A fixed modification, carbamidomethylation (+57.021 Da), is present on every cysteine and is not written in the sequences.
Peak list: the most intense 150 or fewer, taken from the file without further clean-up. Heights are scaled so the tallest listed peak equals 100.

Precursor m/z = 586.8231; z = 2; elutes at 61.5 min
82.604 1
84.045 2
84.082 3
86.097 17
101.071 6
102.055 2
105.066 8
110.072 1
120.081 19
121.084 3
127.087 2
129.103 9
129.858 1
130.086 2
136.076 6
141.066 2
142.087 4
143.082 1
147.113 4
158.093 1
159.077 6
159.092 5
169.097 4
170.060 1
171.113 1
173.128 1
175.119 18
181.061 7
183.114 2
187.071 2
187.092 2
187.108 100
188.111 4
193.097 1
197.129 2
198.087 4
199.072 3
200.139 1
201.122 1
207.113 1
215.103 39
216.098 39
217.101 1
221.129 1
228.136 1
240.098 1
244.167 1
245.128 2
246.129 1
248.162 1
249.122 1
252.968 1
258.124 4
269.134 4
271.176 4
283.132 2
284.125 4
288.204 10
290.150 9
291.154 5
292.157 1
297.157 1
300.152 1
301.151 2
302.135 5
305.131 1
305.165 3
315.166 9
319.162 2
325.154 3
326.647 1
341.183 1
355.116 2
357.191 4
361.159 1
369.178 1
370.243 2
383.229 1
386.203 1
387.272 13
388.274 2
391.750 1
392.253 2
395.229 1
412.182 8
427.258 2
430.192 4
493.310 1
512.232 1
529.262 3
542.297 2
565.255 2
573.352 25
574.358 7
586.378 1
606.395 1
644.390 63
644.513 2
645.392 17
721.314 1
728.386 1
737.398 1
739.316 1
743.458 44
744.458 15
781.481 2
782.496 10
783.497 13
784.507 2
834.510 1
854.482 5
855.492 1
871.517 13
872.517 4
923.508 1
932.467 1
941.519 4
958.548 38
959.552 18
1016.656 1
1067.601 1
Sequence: DVSQVAWVLR
Confidence: 99%
Modified residues: none; Formula: C53H85N15O15; Calculated monoisotopic mass: 1171.6350 Da; Precursor mass error: -2.8 ppm; Bond coverage: 8 of 9; Taxon: Verticillium dahliae; Neutral mass: 1171.632 Da
Annotated peaks:
84.05 immonium Q-NH3
86.10 immonium L/I
101.07 immonium Q
158.09 y1-NH3
159.09 immonium W
171.11 int VA
175.12 y1
187.11 a2
188.11 a2 isotope
198.09 int SQ-H2O
200.14 int QV-CO
215.10 b2
216.10 int SQ
217.10 int SQ isotope
228.14 int QV
258.12 int AW
271.18 y2-NH3
284.13 b3-H2O
288.20 y2
297.16 int VSQ-H2O
302.14 b3
315.17 int VSQ
357.19 int VAW
370.24 y3-NH3
386.20 int SQVA
387.27 y3
388.27 y3 isotope
412.18 b4-H2O
430.19 b4
512.23 b5-NH3
529.26 b5
573.35 y4
574.36 y4 isotope
644.39 y5
645.39 y5 isotope
743.46 y6
744.46 y6 isotope
854.48 y7-NH3
855.49 y7-NH3 isotope
871.52 y7
872.52 y7 isotope
941.52 y8-NH3
958.55 y8
959.55 y8 isotope

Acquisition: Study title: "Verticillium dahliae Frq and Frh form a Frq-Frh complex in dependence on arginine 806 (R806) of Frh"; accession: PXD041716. This one is from Verticillium dahliae JR2. The sample: strain: JR2; material: mycelium; medium: simulated xylem medium (liquid); time: 2 days. Protein digestion was performed with trypsin. Instrument and fragmentation method: Q Exactive HF, HCD.